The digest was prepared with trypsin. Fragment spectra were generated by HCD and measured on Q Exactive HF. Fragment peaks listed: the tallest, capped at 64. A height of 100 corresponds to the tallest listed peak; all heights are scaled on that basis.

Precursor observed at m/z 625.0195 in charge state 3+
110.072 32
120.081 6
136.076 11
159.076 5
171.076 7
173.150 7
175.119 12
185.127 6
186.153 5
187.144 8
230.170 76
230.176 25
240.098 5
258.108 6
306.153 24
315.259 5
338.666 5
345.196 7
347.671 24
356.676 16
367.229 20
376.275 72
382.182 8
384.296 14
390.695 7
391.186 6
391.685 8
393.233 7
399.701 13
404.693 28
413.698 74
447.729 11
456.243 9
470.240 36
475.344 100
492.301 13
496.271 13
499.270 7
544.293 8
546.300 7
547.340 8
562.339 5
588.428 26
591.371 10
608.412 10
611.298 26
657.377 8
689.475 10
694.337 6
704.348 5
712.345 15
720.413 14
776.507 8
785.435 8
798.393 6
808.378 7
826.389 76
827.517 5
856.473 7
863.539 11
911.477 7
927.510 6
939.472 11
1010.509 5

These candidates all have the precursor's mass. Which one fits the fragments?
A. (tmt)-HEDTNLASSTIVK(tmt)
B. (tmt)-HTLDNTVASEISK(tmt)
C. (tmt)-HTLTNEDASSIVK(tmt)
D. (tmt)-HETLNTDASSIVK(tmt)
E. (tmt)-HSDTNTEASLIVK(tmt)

A

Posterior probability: 0.99
Ions assigned:
* 110.072 = Imm-H
* 159.076 = int AS
* 185.127 = int LA
* 230.170 = whole tag
* 306.153 = b3++
* 347.671 = b4-H2O++
* 356.676 = b4++
* 367.229 = b1+
* 376.275 = y1+
* 404.693 = b5-H2O++
* 413.698 = b5++
* 470.240 = b6++
* 475.344 = y2+
* 496.271 = b2+
* 588.428 = y3+
* 611.298 = b3+
* 689.475 = y4+
* 694.337 = b4-H2O+
* 712.345 = b4+
* 776.507 = y5+
* 798.393 = a5+
* 808.378 = b5-H2O+
* 826.389 = b5+
* 863.539 = y6+
* 911.477 = a6+
* 939.472 = b6+
* 1010.509 = b7+